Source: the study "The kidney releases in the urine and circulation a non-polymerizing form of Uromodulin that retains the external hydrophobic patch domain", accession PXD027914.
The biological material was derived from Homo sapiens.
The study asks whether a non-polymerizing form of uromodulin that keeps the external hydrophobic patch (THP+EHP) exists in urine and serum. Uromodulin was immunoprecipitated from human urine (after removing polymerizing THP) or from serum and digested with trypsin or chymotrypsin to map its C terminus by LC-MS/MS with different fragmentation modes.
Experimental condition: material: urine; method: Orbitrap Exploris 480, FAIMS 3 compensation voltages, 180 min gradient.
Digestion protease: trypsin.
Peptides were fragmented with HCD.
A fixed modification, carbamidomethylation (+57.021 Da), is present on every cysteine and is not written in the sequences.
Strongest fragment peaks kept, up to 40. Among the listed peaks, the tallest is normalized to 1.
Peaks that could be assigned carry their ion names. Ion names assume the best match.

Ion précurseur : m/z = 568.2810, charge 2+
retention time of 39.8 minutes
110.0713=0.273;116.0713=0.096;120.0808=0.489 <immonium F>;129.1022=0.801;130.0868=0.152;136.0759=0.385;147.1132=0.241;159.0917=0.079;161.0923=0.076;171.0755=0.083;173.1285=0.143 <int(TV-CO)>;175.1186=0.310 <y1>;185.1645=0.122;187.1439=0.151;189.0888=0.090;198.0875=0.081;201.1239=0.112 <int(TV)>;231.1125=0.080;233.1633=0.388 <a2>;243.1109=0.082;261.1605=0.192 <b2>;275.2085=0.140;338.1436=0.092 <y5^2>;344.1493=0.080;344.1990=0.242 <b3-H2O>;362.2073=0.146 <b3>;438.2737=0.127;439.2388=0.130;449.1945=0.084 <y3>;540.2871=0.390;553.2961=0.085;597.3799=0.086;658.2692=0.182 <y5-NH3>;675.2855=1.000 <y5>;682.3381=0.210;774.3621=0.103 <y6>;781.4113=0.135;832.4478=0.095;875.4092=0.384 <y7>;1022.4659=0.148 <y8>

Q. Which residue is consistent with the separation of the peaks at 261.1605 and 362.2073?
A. gap=101.0468; residue=threonine (T); residue mass=101.0477

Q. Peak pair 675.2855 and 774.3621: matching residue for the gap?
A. The separation is 99.0766, consistent with valine (V) at residue mass 99.0684.

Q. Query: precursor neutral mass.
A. The value is 1134.547 Da, the product of (m/z − 1.00728) and 2.

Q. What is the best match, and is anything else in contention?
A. IFTVPENCR
Estimated confidence: secure, 99%

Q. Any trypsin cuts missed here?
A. Missed cleavages: none.

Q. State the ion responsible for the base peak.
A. The peak at m/z 675.2855 is assigned to y5, which represents the last 5 residues (PENCR), charge 1+.

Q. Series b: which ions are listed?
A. b2 and b3.

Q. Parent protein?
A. Desmocollin-1 (DSC1, Q08554), residues 248 to 256.